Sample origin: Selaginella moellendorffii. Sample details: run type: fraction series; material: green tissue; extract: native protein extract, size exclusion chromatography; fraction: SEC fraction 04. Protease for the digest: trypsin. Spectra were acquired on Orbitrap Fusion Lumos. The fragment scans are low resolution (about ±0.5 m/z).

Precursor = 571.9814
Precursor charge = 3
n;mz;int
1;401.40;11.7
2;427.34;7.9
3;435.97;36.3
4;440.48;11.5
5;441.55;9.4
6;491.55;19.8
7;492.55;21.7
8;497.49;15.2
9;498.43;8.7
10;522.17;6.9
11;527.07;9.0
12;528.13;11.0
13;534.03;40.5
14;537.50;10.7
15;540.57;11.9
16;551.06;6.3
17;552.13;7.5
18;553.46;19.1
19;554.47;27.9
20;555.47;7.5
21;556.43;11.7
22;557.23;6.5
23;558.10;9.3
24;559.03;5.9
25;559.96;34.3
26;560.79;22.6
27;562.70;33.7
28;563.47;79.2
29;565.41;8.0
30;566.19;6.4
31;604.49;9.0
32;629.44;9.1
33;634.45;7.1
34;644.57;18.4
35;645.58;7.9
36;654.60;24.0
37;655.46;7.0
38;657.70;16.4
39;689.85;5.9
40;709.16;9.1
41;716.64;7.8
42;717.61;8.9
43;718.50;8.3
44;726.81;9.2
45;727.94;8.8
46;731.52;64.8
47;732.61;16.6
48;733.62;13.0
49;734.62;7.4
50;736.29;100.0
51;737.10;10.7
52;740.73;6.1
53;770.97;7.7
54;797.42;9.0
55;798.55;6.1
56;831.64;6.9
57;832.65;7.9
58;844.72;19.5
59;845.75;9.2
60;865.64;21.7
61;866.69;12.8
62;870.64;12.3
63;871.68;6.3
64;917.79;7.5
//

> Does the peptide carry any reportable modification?
No, none.

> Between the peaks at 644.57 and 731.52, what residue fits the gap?
The gap equals 86.95 and corresponds to serine (S), which has a residue mass of 87.03.

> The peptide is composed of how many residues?
The peptide is 15 residues long.

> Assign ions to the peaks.
- y3 +LLR, 401.40
- y6 +AGD, 644.57
- y7 +S, 731.52
- y8 +I, 844.72
- y9++ +H, 491.55
- y12++ +NLV, 654.60
- y13++ +Y, 736.29
- y14+++ +K, 534.03
- b5, 634.45
- b7 +VH, 870.64
- b7++, 435.97
- b8++ +I, 492.55
- b12++, 657.70
- y5-NH3, 556.43
- b10-H2O++, 562.70
- y6 isotope, 645.58
- y7 isotope, 732.61
- y8 isotope, 845.75
- b7 isotope, 871.68

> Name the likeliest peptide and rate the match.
{"DKYNLVHISAGDLLR": "99%"}